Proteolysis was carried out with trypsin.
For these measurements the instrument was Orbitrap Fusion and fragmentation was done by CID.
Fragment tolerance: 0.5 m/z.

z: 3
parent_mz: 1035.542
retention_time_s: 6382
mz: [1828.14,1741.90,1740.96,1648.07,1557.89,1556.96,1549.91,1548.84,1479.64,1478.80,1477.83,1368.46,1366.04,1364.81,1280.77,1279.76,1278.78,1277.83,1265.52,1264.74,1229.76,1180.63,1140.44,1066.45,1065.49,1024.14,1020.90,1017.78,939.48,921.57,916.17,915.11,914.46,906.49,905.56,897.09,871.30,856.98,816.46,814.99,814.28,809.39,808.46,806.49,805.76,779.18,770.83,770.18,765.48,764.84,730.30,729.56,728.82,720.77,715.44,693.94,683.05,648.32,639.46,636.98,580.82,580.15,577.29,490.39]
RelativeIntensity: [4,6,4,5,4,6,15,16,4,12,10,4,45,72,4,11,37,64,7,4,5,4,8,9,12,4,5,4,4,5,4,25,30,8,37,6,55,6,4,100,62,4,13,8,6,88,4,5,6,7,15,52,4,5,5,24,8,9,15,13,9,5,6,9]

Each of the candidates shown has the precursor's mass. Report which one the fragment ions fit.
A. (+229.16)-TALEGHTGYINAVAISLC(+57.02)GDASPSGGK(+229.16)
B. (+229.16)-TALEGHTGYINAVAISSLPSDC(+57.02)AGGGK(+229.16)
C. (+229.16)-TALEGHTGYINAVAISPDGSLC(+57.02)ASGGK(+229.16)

Best fit: C
b and y ions matched: 22 for A, 21 for B and 28 for C.

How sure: confident
Peak identities:
490.39 y3
577.29 y4
648.32 y5
808.46 y6
1065.49 y9
1180.63 y10
1277.83 y11
639.46 y11^2
1364.81 y12
683.05 y12^2
1477.83 y13
1548.84 y14
1648.07 y15
939.48 b7
636.98 b10^2
693.94 b11^2
729.56 b12^2
1556.96 b13
779.18 b13^2
814.28 b14^2
1740.96 b15
871.30 b15^2
1828.14 b16
914.46 b16^2
1020.90 b18^2
1264.74 b23^2
730.30 y13-H2O^2
905.56 b16-H2O^2
809.39 y6 13C
1066.45 y9 13C
1278.78 y11 13C
1478.80 y13 13C
1549.91 y14 13C
1557.89 b13 13C
1741.90 b15 13C